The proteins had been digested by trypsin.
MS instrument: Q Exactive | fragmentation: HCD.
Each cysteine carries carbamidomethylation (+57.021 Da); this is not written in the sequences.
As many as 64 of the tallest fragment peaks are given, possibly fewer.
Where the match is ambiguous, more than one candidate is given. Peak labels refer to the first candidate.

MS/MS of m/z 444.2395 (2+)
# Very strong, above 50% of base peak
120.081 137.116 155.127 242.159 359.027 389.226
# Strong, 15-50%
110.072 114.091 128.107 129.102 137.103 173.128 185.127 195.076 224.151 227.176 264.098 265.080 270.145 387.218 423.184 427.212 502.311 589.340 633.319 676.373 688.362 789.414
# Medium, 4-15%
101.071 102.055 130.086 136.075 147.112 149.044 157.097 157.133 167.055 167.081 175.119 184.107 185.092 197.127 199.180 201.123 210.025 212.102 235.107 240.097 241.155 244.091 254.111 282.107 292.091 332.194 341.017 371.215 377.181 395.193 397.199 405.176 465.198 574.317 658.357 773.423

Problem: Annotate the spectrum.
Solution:
120.081  Imm-F
137.116  y1-H2O
155.127  y1
184.107  a2
195.076  b2-NH3
212.102  b2
224.151  y2-H2O
242.159  y2
282.107  b3-NH3
371.215  y3-H2O
387.218  y7²⁺
389.226  y3
502.311  y4
589.340  y5
658.357  y6-H2O
676.373  y6
773.423  y7

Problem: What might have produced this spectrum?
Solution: NPSSLFSK[Label:13C(6)15N(2)]
Estimated confidence: 99%

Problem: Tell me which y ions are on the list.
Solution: y1, y2, y3, y4, y5, y6 and y7.

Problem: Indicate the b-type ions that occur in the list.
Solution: b2.

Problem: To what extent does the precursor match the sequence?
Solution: Against the calculated m/z of 444.2393, the error is +0.5 ppm.

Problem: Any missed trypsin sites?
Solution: No.